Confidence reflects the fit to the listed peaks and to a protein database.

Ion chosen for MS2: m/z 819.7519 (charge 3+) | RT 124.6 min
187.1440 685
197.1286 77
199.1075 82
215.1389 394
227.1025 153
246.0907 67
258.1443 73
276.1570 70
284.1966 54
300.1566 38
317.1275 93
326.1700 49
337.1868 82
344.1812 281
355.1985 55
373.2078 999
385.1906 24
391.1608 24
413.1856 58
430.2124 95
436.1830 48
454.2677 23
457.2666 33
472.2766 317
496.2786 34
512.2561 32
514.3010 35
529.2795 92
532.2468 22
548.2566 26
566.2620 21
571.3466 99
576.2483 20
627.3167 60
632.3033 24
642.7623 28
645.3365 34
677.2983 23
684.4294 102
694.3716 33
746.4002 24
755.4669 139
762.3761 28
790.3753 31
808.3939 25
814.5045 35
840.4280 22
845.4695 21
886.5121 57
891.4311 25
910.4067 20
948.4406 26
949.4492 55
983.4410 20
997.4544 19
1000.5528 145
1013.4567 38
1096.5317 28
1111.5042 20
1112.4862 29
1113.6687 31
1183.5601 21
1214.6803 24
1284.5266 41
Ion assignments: {"y2 +EK": 276.1570, "y3 +P": 373.2078, "y4 +V": 472.2766, "y5 +V": 571.3466, "y6 +L": 684.4294, "y7 +A": 755.4669, "y8 +M": 886.5121, "y9 +N": 1000.5528, "y11 +TL": 1214.6803, "y13++ +YN": 746.4002, "b2 +TI": 215.1389, "b3 +E": 344.1812, "b4 +I": 457.2666, "b6 +GM": 645.3365, "b7 +Y": 808.3939, "y2-H2O": 258.1443, "y3-H2O": 355.1985, "y4-H2O": 454.2677, "b2-H2O": 197.1286, "b3-H2O": 326.1700, "b5-H2O": 496.2786, "b6-H2O": 627.3167, "b7-H2O": 790.3753, "b8-H2O": 891.4311, "b9-H2O": 948.4406, "b10-H2O": 1111.5042, "a2": 187.1440, "PE-CO internal": 199.1075, "PE internal": 227.1025, "NM internal": 246.0907, "ALV internal": 284.1966, "EIG internal": 300.1566, "NMA internal": 317.1275, "LNMA internal": 430.2124, "TGYN internal": 436.1830}
Proposed peptide: TIEIGMYTGYNTLNMALVVPEK (firm)
PTMs: none
Chemical formula: C110H177N25O34S2
Intensity explained: 83%
Neutral mass: 2456.234 Da
Stretches of unproven order: T1-I2, G5-M6, T8-G9, Y10-N11, T12-L13, E21-K22

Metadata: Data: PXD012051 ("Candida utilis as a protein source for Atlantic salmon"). The sample was taken from Salmo salar. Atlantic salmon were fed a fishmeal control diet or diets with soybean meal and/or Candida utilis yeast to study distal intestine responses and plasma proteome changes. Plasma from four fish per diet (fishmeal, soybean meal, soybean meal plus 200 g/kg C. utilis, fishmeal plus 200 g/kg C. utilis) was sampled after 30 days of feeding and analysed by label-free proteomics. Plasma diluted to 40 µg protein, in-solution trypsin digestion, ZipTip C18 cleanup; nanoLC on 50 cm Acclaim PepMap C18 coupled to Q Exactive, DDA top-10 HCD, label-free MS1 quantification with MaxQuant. The peptides come from proteins digested with trypsin. Instrument | Q Exactive.